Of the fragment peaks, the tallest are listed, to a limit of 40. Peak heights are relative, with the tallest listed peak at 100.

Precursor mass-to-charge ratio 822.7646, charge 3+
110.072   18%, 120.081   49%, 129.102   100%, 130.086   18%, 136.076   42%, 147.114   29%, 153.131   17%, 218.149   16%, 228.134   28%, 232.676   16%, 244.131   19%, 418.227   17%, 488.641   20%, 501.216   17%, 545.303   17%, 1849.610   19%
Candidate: KDELQTIVQELSMKLYEEAAK, tentative, 60% / other, tentative, 40%
Annotated peaks:
mz,ion
129.102,y1-H2O+
130.086,y1-NH3+
136.076,imm(Y)
147.114,y1+
218.149,y2+
244.131,b2+
418.227,y4+

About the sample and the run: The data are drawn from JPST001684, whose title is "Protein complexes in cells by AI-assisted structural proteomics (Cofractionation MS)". organism=Bacillus subtilis subsp. subtilis str. 168. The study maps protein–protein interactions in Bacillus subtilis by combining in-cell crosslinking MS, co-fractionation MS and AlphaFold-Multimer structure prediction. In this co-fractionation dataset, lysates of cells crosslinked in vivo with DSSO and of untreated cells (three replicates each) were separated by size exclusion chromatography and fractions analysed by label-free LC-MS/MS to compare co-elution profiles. The sample: strain: 168. Digestion: trypsin. Mass spectrometer: Q Exactive.